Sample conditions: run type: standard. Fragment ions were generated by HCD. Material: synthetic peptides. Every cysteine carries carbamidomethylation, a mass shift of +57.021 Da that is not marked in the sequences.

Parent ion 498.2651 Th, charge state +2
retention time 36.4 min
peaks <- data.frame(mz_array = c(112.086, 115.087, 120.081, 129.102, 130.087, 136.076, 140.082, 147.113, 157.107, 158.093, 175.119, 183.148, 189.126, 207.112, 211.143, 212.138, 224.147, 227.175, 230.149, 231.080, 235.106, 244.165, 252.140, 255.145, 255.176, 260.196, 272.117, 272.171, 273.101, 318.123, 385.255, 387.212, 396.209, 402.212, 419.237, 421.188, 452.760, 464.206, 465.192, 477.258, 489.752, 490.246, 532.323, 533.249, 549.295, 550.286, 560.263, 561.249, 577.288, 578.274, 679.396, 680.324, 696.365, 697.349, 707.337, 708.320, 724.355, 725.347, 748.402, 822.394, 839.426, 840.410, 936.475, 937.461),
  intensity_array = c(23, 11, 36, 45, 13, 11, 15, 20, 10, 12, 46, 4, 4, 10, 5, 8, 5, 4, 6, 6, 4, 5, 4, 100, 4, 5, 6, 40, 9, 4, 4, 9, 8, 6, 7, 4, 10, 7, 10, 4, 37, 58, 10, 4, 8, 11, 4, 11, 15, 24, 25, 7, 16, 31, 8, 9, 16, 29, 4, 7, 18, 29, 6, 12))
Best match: RCFLFPR
Estimated probability: 0.99
Could also be: none found
Modifications: only the fixed ones
Elemental formula: C46H70N14O9S
Explained intensity: 48%
Cleavages seen: 6 of 6
Neutral mass: 994.516 Da
Ions assigned: 175.119 -> y_1, 272.171 -> y_2, 419.237 -> y_3, 532.323 -> y_4, 679.396 -> y_5, 839.426 -> y_6, 464.206 -> b_3, 577.288 -> b_4, 724.355 -> b_5, 157.107 -> y_1-H2O, 158.093 -> y_1-NH3, 255.145 -> y_2-NH3, 402.212 -> y_3-NH3, 822.394 -> y_6-NH3, 560.263 -> b_4-NH3, 707.337 -> b_5-NH3, 549.295 -> a_4, 696.365 -> a_5, 489.752 -> precursor-NH3 2+, 421.188 -> internal CFL, 112.086 -> R-NH3 immonium, 120.081 -> F immonium